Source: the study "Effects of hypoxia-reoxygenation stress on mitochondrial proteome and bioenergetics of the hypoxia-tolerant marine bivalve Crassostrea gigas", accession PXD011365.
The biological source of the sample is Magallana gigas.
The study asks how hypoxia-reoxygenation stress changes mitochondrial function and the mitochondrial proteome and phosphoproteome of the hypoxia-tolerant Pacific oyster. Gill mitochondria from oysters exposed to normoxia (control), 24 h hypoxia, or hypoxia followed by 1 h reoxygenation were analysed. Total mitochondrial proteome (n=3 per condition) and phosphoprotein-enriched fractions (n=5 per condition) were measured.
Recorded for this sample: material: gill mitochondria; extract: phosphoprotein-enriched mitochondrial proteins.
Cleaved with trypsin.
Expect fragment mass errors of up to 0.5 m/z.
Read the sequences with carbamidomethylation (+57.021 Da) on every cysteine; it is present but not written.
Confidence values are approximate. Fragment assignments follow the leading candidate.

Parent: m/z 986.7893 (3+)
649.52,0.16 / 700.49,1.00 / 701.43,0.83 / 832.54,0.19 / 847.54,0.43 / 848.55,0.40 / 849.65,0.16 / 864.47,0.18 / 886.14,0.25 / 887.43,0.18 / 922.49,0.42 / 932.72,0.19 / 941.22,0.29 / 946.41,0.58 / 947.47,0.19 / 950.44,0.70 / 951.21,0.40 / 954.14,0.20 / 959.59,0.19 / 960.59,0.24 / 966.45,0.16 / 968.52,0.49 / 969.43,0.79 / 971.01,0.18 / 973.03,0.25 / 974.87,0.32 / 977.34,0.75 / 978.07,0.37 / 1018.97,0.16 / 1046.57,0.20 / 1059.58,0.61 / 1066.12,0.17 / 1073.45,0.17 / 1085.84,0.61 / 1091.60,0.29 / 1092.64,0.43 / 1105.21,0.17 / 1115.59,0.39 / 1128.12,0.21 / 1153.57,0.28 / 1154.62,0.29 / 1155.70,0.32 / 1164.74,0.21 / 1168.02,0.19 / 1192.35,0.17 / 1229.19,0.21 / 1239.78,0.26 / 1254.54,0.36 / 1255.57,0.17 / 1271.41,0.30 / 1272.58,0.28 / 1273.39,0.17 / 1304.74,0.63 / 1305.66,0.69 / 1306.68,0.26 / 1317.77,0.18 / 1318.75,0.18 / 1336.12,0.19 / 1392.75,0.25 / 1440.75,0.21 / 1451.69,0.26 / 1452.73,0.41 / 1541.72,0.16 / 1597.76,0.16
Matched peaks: 950.44 (b17++); 1059.58 (y9); 946.41 (y8); 922.49 (y16++); 1115.59 (b10); 1155.70 (b21-H2O++); 1392.75 (b25++); 973.03 (y17++); 1164.74 (b21++); 1229.19 (b22++); 1046.57 (y18++); 1336.12 (b24++); 947.47 (y8 M+1)
Putative IDs: {"QIPSPSEQM(+15.99)TPDTEENVIDEAEDVIR": 0.90}
Formula: C122H196N32O51S | Calculated monoisotopic mass: 2957.3448 Da | Precursor error: +0.4 ppm | Share of listed intensity explained: 22% | Backbone bonds with an ion: 9 of 25 | Neutral mass: 2957.346 Da